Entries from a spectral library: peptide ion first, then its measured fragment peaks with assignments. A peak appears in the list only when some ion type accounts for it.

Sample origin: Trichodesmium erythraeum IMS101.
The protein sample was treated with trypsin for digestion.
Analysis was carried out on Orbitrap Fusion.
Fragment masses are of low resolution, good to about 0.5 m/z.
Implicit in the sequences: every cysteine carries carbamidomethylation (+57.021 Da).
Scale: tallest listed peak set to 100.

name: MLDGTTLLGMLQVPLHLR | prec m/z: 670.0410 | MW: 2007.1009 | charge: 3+
n;MZ;relative abundance;Annotation
1;1389.81;5;y12
2;1276.69;27;y11
3;1164.61;37;y10 M+1
4;1163.61;63;y10
5;1107.62;8;y9 M+1
6;1106.65;11;y9
7;1015.48;5;b10-H2O
8;976.60;13;y8 M+1
9;975.57;23;y8
10;902.40;8;b9
11;884.46;8;b9-H2O
12;863.53;15;y7 M+1
13;862.47;35;y7
14;845.50;9;b8 or y7-NH3
15;735.46;12;y6 M+1
16;734.41;36;y6
17;717.40;3;y6-NH3
18;635.37;100;y5
19;618.34;8;y5-NH3
20;601.26;7;b6-H2O
21;538.35;9;y4
22;426.23;5;y3 M+1
23;425.22;16;y3
24;360.12;5;b3
25;288.14;4;y2
26;245.16;9;b2
27;217.15;52;a2
28;175.06;5;y1
ID confidence: very high, 99%

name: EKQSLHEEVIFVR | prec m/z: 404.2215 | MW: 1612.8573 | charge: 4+
n;MZ;relative abundance;Annotation
1;534.28;17;y4
2;421.24;100;y3
3;386.15;13;b3
4;274.16;29;y2
5;240.12;21;b2-H2O
6;175.09;51;y1
ID confidence: very high, 99%

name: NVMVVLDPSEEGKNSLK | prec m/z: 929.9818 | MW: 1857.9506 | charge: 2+
n;MZ;relative abundance;Annotation
1;1515.79;6;y14 M+1
2;1514.68;8;y14
3;1416.68;12;y13 M+1
4;1415.71;16;y13
5;1317.72;12;y12 M+1
6;1316.72;20;y12
7;1204.58;7;y11 M+1
8;1203.47;27;y11
9;1088.50;100;y10
10;1071.46;10;y10-H2O M+1
11;1070.53;13;y10-H2O
12;743.34;6;a7
13;647.34;4;y6 M+1
14;646.30;22;y6
15;628.36;14;a6 or y6-H2O
16;544.73;16;y10 2+
17;544.17;5;b5 M+1
18;543.27;12;b5
19;515.16;4;a5
20;461.17;4;y4
21;445.19;6;b4 M+1
22;444.23;37;b4
23;443.25;14;y4-H2O
24;427.25;7;b4-NH3
25;426.26;7;b4-H2O
26;416.16;8;a4
27;345.18;55;b3
28;330.20;9;y3-NH3
29;328.19;7;b3-NH3
30;327.19;5;b3-H2O
31;214.08;40;b2
32;186.14;26;a2
ID confidence: very high, 99%